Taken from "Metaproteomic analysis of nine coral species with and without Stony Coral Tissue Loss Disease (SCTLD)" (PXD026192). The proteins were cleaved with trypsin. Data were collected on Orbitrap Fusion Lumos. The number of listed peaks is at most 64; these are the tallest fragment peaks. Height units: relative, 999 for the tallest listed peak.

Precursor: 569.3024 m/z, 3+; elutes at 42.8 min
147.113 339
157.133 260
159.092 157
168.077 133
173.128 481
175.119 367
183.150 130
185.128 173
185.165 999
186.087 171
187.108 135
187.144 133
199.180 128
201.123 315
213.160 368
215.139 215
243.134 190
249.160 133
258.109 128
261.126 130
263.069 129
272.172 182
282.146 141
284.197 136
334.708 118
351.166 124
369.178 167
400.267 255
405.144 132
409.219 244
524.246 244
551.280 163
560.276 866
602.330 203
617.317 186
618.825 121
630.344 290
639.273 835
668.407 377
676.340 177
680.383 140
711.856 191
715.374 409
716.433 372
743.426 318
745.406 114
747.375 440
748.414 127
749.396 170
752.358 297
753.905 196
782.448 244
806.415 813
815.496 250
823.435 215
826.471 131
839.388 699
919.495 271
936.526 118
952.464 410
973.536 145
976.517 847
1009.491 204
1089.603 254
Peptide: VIAADM[+15.9949]LGLGFSDKPR (secure)
Modified residues: oxidation on M6
Elemental formula: C75H124N20O23S
Cleavages seen: 13 of 15
Residues whose order the peaks leave open: V1-I2, S12-D13
Fragment assignments: y1 +R 175.12; y2 +P 272.17; y3 +K 400.27; y5 +SD 602.33; y6 +F 749.40; y7 +G 806.42; y8 +L 919.50; y9 +G 976.52; y10 +L 1089.60; y11^2 +M[+15.9949] 618.83; y12^2 +D 676.34; y13^2 +A 711.86; y14^2 +A 747.38; b2 +VI 213.16; b3 +A 284.20; y14-CH4SO^2 715.37; a2 185.17; int AAD 258.11; int AADM[+15.9949] 405.14